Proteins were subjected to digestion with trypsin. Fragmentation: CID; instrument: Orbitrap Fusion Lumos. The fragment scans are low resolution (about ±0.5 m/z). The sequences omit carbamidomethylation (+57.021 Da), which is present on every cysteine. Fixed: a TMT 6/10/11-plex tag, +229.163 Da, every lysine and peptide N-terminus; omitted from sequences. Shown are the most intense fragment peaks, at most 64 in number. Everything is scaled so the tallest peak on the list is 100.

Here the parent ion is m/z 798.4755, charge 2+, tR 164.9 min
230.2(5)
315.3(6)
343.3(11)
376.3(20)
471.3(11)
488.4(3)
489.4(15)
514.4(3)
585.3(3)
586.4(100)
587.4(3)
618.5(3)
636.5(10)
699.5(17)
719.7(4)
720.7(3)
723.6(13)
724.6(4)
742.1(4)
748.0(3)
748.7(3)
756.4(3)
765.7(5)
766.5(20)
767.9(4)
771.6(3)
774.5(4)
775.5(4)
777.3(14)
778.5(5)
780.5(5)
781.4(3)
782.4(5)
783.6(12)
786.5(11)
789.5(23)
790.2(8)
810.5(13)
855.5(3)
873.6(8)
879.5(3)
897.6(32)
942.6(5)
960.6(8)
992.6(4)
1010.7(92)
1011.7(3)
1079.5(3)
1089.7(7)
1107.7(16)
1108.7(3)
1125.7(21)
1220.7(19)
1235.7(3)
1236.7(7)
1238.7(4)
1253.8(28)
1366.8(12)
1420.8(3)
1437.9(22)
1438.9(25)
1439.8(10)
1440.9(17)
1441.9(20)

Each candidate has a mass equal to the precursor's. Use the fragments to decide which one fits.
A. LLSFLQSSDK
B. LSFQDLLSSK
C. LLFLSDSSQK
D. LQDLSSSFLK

D = LQDLSSSFLK. The number of matched b and y ions is 4 for A, 4 for B, 4 for C and 18 for D.

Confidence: 99%
Fragment annotation: 315.3 -> a1+, 343.3 -> b1+, 376.3 -> y1+, 471.3 -> b2+, 489.4 -> y2+, 586.4 -> b3+, 587.4 -> b3+ iso1, 636.5 -> y3+, 699.5 -> b4+, 723.6 -> y4+, 724.6 -> y4+ iso1, 786.5 -> b5+, 789.5 -> parent-H2O++, 810.5 -> y5+, 855.5 -> b6-H2O+, 873.6 -> b6+, 879.5 -> y6-H2O+, 897.6 -> y6+, 942.6 -> b7-H2O+, 960.6 -> b7+, 992.6 -> y7-H2O+, 1010.7 -> y7+, 1011.7 -> y7+ iso1, 1079.5 -> a8+, 1089.7 -> b8-H2O+, 1107.7 -> b8+, 1125.7 -> y8+, 1220.7 -> b9+, 1235.7 -> y9-H2O+, 1236.7 -> y9-NH3+, 1253.8 -> y9+